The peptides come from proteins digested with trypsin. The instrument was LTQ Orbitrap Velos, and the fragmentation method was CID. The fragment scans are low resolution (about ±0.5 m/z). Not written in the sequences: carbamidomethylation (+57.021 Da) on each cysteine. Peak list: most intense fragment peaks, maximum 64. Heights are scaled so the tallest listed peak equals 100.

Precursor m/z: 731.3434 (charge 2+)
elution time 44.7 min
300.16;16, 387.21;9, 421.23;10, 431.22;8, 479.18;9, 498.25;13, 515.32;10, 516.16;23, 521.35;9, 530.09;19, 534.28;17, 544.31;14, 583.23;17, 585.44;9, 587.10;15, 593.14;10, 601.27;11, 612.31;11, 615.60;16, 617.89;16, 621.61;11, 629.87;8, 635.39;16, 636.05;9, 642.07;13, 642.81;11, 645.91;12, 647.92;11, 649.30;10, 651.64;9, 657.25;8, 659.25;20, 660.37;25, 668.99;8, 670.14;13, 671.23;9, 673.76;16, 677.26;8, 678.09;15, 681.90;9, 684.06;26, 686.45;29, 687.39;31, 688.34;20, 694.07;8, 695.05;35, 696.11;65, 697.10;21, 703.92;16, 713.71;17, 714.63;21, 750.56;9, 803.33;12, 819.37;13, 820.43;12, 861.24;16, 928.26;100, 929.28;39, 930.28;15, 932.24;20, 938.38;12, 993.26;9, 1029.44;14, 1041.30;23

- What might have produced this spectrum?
  SFGELPATEPEER, 0.99

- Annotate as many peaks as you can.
  530.09 is y4, 659.25 is y5, 928.26 is y8, 1041.30 is y9, 521.35 is y9^2, 687.39 is y12^2, 534.28 is b5, 803.33 is b8, 932.24 is b9, 1029.44 is b10, 642.07 is y5-NH3, 516.16 is b5-H2O, 929.28 is y8+i

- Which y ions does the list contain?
  y4, y5, y8, y9 and y12.

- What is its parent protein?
  Metalloprotease, insulinase family (PP_0144, Q88RI5), residues 227 to 239.

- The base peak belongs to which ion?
  m/z 928.26, ion y8, the last 8 residues (PATEPEER), charge 1+.